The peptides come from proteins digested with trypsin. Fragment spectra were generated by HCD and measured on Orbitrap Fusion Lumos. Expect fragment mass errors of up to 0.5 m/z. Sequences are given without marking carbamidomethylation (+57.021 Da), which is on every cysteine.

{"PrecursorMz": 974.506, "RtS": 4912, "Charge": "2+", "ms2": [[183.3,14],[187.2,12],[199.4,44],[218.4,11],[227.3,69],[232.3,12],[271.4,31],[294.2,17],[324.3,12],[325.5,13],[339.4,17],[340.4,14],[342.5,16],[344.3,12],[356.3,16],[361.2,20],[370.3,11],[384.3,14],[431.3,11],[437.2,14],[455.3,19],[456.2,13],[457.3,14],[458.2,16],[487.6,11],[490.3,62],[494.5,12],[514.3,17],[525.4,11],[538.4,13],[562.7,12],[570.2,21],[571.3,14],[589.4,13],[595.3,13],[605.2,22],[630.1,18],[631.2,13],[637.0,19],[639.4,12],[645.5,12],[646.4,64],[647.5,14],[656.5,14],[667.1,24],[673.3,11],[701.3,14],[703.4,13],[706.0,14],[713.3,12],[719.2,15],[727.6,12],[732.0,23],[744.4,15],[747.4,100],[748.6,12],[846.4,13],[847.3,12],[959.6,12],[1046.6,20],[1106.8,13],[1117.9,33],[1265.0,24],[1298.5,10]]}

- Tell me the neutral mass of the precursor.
  1946.997 Da, where the mass equals 2 times (m/z − 1.00728).

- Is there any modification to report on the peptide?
  No, there is none to report.

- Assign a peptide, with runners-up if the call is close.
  {"ILLDDNFASIVTGVEEGR": "99%"}

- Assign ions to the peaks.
  747.4 -> y7, 227.3 -> b2, 646.4 -> y6, 490.3 -> y4, 199.4 -> a2, 1046.6 -> y10, 361.2 -> y3, 455.3 -> b4, 437.2 -> b4-H2O, 647.5 -> y6 isotope, 846.4 -> y8, 589.4 -> y5, 959.6 -> y9, 232.3 -> y2